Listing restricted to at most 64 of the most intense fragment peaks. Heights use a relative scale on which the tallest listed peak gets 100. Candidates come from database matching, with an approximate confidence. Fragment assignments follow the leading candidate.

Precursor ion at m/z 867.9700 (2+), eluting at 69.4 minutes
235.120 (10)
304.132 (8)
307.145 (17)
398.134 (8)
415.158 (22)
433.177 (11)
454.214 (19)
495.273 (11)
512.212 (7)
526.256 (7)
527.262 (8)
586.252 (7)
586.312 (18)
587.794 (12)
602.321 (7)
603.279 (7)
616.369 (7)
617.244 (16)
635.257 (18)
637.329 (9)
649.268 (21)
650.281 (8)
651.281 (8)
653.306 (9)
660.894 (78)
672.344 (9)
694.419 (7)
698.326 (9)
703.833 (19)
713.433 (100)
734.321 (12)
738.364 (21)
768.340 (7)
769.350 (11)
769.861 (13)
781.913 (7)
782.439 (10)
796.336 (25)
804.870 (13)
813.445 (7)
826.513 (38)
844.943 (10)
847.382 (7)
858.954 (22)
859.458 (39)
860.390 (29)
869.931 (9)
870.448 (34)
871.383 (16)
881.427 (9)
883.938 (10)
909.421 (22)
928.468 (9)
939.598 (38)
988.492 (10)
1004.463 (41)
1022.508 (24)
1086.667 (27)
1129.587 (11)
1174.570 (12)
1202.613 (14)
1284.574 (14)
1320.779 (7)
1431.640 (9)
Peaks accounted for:
* 713.433 = y7
* 660.894 = y12++
* 859.458 = precursor-NH3++
* 939.598 = y9
* 826.513 = y8
* 1086.667 = y10
* 796.336 = b7
* 1022.508 = b9
* 858.954 = precursor-H2O++
* 415.158 = b4
* 909.421 = b8
* 649.268 = b6
* 495.273 = PHFI internal
* 782.439 = y14++
* 235.120 = PH internal
* 881.427 = a8
* 398.134 = b4-NH3
* 768.340 = a7
* 512.212 = b5
* 616.369 = y6
* 1320.779 = y12
Hits:
1. GNNEPHFIIPSAIAVR	0.99
Modifications: none; Molecular formula: C78H123N23O22; Monoisotopic mass: 1733.9213 Da; Share of listed intensity explained: 49%; Backbone bonds with an ion: 8 of 15; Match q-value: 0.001; Measured neutral mass: 1733.925 Da; Peptide ends: one end was not made by the enzyme; Order not fixed by the main ion series: G1-N2, N3-E4, S11-R16

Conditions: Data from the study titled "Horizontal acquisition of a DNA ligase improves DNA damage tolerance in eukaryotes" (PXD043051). Sampled organism(s): Adineta vaga. Recorded for this sample: material: whole animal soluble protein extract. For digestion, trypsin was used. Note that the instrument was timsTOF Pro.